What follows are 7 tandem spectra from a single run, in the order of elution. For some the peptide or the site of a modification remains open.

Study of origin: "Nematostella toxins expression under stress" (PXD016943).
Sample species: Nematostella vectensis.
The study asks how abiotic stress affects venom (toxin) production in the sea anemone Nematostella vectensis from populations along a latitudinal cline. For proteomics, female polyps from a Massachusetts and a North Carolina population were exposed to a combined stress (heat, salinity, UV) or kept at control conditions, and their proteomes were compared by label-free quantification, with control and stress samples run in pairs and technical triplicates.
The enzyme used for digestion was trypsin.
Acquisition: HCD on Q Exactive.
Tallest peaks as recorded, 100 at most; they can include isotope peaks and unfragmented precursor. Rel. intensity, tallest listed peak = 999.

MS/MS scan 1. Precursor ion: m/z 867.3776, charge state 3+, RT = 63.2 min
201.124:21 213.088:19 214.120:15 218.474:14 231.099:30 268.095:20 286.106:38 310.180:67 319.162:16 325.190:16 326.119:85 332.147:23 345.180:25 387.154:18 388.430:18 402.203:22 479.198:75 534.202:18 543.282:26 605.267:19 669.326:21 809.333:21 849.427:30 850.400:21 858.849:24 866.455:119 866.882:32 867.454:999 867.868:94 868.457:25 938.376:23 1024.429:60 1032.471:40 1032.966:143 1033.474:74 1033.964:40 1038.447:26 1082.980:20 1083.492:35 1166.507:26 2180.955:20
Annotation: [(231.10, "y4-H2O++"), (286.11, "b3-H2O"), (319.16, "y3"), (332.15, "internal TET"), (345.18, "internal SEK"), (479.20, "y4"), (534.20, "b5"), (809.33, "y7"), (938.38, "y8"), (1032.47, "y18++"), (1032.97, "y18++ isotope"), (1033.47, "y18++ 2nd isotope"), (1082.98, "y19++")]
Hits:
1) DSTETPEDSEKNVQVEC(cam)AVC(cam)GDK as its M+3 isotope (45%)
2) DSTETPEDSEKNVQ(deam)VEC(cam)AVC(cam)GDK as its M+2 isotope (30%)
3) DSTETPEDSEKN(deam)VQVEC(cam)AVC(cam)GDK as its M+2 isotope (15%)
The extra dalton could be deamidation or an isotope peak.

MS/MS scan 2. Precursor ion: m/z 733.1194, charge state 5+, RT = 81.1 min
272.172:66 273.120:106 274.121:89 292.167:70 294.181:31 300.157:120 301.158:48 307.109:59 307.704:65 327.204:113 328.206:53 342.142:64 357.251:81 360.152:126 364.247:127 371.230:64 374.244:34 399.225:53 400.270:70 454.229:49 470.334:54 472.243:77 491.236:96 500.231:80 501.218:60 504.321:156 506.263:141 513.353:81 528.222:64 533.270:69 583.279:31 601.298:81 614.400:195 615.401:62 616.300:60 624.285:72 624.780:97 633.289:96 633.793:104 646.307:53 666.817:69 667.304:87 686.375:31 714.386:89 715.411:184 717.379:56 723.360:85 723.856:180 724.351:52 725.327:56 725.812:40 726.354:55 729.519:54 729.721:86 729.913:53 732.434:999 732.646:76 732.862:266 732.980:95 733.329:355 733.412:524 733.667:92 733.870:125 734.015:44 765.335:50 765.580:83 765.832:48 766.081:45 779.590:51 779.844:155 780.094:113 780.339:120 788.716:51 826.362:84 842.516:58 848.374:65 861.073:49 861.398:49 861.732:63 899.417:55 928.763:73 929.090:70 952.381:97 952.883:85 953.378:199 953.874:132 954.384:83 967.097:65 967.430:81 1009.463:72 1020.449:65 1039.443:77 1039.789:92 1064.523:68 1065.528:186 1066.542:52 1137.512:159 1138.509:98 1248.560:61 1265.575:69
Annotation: [(272.17, "y2"), (273.12, "b3"), (300.16, "internal ADI"), (301.16, "internal ADI isotope"), (307.70, "y5++"), (342.14, "b4-H2O"), (360.15, "b4"), (364.25, "y6++"), (400.27, "y3"), (513.35, "y4"), (528.22, "b5-H2O"), (614.40, "y5"), (615.40, "y5 isotope"), (717.38, "y12++"), (729.52, "parent-NH3^5"), (729.72, "parent-NH3^5 isotope"), (788.72, "y21+++"), (842.52, "y7"), (861.07, "y23+++"), (899.42, "y24+++")]
Hits:
1) TGNSWGC(cam)DSDGC(cam)GMGHGPQEHFVNC(cam)ADITIKPR as its M+1 isotope (55%)
2) TGNSWGC(cam)DSDGC(cam)GMGHGPQ(deam)EHFVNC(cam)ADITIKPR (25%)
3) TGNSWGC(cam)DSDGC(cam)GMGHGPQEHFVN(deam)C(cam)ADITIKPR (5%)

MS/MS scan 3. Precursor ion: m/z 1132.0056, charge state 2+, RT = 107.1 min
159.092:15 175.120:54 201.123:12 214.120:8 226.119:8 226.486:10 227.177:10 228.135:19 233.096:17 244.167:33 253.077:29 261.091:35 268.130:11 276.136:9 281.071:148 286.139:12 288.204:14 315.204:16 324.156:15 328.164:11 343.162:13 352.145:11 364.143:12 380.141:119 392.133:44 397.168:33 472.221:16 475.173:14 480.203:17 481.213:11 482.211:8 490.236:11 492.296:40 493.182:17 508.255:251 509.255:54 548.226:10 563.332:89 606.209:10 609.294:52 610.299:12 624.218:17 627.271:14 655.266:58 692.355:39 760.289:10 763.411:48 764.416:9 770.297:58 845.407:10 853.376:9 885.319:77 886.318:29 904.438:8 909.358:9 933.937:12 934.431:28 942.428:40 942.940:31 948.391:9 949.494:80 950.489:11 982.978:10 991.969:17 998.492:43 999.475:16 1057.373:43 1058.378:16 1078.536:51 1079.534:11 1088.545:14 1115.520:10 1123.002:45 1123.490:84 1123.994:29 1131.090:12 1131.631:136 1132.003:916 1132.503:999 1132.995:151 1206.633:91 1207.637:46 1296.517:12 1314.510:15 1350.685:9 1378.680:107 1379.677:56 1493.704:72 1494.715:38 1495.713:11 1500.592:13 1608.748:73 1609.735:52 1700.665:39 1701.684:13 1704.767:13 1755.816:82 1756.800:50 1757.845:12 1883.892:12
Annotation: [(159.09, "Imm-W"), (175.12, "y1"), (228.14, "internal VQ"), (253.08, "a2"), (276.14, "internal QF"), (281.07, "b2"), (288.20, "y2"), (352.15, "a3"), (380.14, "b3"), (492.30, "y4"), (563.33, "y5"), (627.27, "a5"), (655.27, "b5"), (763.41, "y7"), (764.42, "y7 isotope"), (770.30, "b6"), (885.32, "b7"), (886.32, "b7 isotope"), (942.43, "y16++"), (949.49, "y8"), (950.49, "y8 isotope"), (991.97, "y17++"), (1057.37, "b9"), (1058.38, "b9 isotope"), (1078.54, "y9"), (1079.53, "y9 isotope"), (1123.00, "parent-H2O++"), (1123.49, "parent-NH3++"), (1123.99, "parent-NH3++ isotope"), (1132.00, "parent++"), (1132.50, "parent++ isotope"), (1133.00, "parent++ 2nd isotope"), (1206.63, "y10"), (1207.64, "y10 isotope"), (1314.51, "b11"), (1378.68, "y12"), (1379.68, "y12 isotope"), (1493.70, "y13"), (1494.72, "y13 isotope"), (1495.71, "y13 2nd isotope"), (1500.59, "b12"), (1608.75, "y14"), (1700.67, "b14"), (1755.82, "y15")]
Hits:
1) C(pyrocam)HVQFDDGDKEWAEAGFIR (75%)

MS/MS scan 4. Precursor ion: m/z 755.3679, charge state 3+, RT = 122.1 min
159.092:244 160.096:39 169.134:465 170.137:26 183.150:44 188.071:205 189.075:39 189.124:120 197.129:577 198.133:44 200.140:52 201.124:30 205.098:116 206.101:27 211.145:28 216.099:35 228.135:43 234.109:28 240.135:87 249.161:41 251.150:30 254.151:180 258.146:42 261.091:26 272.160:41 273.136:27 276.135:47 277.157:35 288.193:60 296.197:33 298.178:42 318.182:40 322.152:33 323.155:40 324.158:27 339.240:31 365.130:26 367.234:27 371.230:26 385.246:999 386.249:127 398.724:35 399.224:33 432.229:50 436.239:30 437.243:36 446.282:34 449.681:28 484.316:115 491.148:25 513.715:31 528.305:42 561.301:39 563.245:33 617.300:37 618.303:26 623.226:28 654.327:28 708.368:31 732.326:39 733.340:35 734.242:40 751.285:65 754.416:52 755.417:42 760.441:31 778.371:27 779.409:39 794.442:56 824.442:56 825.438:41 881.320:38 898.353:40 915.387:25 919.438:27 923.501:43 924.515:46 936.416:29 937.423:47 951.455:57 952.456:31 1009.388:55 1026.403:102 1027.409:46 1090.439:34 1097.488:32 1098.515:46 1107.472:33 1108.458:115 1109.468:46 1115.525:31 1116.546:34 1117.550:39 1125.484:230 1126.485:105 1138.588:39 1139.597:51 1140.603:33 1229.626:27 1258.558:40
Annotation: none made
Hits: no reliable match

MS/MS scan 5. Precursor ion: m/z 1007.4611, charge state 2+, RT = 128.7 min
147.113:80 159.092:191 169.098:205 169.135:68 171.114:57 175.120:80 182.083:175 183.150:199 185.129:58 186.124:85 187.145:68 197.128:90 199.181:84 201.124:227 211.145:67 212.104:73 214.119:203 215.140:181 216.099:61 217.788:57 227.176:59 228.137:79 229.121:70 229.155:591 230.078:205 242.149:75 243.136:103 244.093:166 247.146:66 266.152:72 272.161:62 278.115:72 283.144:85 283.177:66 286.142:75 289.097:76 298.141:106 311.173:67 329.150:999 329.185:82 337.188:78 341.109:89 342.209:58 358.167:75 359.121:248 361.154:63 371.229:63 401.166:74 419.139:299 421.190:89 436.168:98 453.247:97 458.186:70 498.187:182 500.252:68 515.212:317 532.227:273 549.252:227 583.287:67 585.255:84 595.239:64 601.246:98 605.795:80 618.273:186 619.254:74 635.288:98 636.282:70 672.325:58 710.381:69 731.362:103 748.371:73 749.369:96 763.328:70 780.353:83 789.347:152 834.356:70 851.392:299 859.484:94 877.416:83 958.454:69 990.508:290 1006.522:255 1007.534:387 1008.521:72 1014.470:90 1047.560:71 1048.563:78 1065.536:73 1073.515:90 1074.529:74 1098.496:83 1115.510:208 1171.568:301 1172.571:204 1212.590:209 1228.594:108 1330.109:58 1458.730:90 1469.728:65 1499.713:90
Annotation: [(182.08, "y1"), (266.15, "internal PPA"), (286.14, "b3"), (329.15, "y2"), (337.19, "internal PPAA"), (341.11, "internal EDN-H2O"), (359.12, "internal EDN"), (401.17, "b4"), (498.19, "b5-NH3"), (500.25, "internal PPAAY"), (515.21, "b5"), (595.24, "b6-NH3"), (763.33, "b8-NH3"), (780.35, "b8"), (851.39, "b9"), (1014.47, "b10"), (1115.51, "b11"), (1228.59, "b12"), (1499.71, "y13")]
Hits:
1) VGEDNPPAAYTIEDNVFY (99%)

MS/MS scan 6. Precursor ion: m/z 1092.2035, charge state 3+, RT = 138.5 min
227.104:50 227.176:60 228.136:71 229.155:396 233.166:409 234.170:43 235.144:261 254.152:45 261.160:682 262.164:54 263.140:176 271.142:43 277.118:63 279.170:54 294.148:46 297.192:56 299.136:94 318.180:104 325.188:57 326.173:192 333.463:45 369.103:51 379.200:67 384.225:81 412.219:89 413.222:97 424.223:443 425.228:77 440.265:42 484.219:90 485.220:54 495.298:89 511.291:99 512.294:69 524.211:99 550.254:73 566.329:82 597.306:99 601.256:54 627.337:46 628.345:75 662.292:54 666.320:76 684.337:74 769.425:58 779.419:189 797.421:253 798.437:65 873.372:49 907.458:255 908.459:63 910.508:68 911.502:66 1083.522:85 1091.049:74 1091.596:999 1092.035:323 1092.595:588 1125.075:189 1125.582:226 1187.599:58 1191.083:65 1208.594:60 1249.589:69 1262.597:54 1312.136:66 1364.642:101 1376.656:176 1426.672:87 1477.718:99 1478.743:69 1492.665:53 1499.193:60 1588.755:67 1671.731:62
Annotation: [(233.17, "a2"), (234.17, "a2 isotope"), (261.16, "b2"), (262.16, "b2 isotope"), (325.19, "internal VQP"), (326.17, "internal PEV"), (424.22, "b3"), (425.23, "b3 isotope"), (495.30, "y4"), (566.33, "y5"), (907.46, "y8"), (908.46, "y8 isotope"), (1125.08, "y20++"), (1125.58, "y20++ isotope"), (1249.59, "y11"), (1364.64, "y12"), (1477.72, "y13")]
Hits:
1) FLYVEDEEPEVFSLVIDDVQPEDAGKYK as its M+1 isotope (90%)

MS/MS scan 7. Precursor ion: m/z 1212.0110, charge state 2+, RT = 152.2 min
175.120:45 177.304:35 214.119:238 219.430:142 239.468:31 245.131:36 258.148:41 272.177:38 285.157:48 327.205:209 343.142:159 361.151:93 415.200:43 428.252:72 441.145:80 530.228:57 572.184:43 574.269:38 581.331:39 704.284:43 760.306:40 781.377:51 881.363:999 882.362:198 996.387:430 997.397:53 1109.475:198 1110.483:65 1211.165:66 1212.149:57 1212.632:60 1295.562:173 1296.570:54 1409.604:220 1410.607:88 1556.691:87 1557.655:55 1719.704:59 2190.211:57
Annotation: [(175.12, "y1"), (343.14, "b3-H2O"), (361.15, "b3"), (415.20, "internal WLD"), (530.23, "internal WLDD"), (704.28, "b6"), (881.36, "y7"), (882.36, "y7 isotope"), (996.39, "y8"), (997.40, "y8 isotope"), (1109.48, "y9"), (1110.48, "y9 isotope"), (1295.56, "y10"), (1296.57, "y10 isotope"), (1409.60, "y11"), (1410.61, "y11 isotope"), (1556.69, "y12"), (1719.70, "y13")]
Hits:
1) SSWLDDYFNWIDPSTTC(cam)C(cam)R (99%)